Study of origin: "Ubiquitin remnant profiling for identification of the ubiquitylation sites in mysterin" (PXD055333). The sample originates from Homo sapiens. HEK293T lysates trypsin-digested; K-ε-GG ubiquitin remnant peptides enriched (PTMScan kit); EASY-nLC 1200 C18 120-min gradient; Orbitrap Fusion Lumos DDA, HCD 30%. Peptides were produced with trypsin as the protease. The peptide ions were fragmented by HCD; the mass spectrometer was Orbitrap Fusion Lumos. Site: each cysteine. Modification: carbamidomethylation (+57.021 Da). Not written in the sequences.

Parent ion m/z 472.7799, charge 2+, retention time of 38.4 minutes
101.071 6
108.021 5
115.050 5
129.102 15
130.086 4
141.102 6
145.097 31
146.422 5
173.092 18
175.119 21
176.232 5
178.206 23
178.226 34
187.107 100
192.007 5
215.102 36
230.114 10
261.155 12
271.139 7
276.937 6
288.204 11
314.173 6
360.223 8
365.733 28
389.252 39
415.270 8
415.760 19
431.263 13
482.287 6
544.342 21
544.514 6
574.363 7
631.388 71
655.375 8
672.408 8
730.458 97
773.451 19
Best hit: DVVK[+114.0429]TIR
ID confidence: confident
Close rivals: none found
Mods: a diglycine remnant of ubiquitin on K4
Formula: C40H73N13O13
Calculated mass: 943.5451 Da
Backbone bonds with an ion: 6 of 6
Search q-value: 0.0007
Source protein: TraB domain-containing protein (TRABD, Q9H4I3)
Species: Homo sapiens
Neutral mass: 943.545 Da
Peak assignments:
175.119: y1
187.107: a2
215.102: b2
288.204: y2
314.173: b3
365.733: y5++
389.252: y3
415.270: y6++
631.388: y4
730.458: y5